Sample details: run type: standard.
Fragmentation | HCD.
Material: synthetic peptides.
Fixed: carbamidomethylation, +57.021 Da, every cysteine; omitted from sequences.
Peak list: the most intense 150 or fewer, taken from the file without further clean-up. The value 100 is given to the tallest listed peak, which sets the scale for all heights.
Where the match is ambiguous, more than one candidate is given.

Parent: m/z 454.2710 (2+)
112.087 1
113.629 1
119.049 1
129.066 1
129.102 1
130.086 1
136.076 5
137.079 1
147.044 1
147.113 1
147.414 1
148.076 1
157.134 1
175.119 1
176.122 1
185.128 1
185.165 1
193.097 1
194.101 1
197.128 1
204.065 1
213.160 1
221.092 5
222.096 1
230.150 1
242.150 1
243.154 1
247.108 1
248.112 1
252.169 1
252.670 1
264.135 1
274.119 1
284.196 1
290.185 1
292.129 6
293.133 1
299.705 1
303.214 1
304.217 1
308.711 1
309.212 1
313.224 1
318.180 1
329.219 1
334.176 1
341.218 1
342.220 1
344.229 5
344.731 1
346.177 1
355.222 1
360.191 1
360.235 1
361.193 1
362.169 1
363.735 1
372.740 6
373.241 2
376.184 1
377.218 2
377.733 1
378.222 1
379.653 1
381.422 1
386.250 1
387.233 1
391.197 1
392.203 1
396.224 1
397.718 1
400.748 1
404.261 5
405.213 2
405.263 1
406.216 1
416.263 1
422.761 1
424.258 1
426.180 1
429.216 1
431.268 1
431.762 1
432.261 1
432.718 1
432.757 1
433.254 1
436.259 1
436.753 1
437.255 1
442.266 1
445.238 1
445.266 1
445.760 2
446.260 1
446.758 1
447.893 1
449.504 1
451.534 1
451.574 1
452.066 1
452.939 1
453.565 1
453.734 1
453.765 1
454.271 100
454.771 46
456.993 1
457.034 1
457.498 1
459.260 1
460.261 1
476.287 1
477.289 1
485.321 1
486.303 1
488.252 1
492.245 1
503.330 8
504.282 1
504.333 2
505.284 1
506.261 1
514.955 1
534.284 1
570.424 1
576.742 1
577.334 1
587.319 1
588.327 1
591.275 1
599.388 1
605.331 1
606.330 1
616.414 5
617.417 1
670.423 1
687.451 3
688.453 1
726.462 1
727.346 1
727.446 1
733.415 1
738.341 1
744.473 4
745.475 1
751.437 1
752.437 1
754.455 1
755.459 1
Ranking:
* YGALVTKR: 99%
Modified residues: none; Calculated mass: 906.5287 Da; Intensity explained: 98%; Neutral mass: 906.527 Da; Residues whose order the peaks leave open: none
Fragment ions: y1 175.119, y2 303.214, y3 404.261, y4 503.330, y4^2+ 252.169, y5 616.414, y5^2+ 308.711, y6 687.451, y6^2+ 344.229, y7 744.473, y7^2+ 372.740, b2 221.092, b3 292.129, b4 405.213, b5 504.282, b6 605.331, y3-18 386.250, y3-17 387.233, y4-18 485.321, y4-17 486.303, y5-17 599.388, y5-18^2+ 299.705, y6-17 670.423, y7-18 726.462, y7-17 727.446, y7-18^2+ 363.735, b3-18 274.119, b6-18 587.319, a2 193.097, a3 264.135, a4 377.218, a5 476.287, a6 577.334, precursor-18^2+ 445.266, precursor-17^2+ 445.760, precursor^2+ 454.271, int(GA) 129.066, int(AL-28) 157.134, int(AL) 185.128, int(LV-28) 185.165, int(LV) 213.160, int(TK) 230.150, int(GAL) 242.150, int(ALV) 284.196, int(VTK) 329.219, int(GALV) 341.218, imm(R-17) 112.087, imm(Y) 136.076, imm(Y) isotope 137.079, y1 isotope 176.122, a2 isotope 194.101, b2 isotope 222.096, int(GAL) isotope 243.154, y4^2+ isotope 252.670, b3 isotope 293.133, y2 isotope 304.217, y5^2+ isotope 309.212, int(GALV) isotope 342.220, y6^2+ isotope 344.731, y7^2+ isotope 373.241, a4 isotope 378.222, y3 isotope 405.263, b4 isotope 406.216, precursor-17^2+ isotope 446.260, precursor-17^2+ 2nd isotope 446.758, precursor^2+ isotope 454.771, a5 isotope 477.289, y4 isotope 504.333, b5 isotope 505.284, b6-18 isotope 588.327, b6 isotope 606.330, y5 isotope 617.417, y6 isotope 688.453, y7 isotope 745.475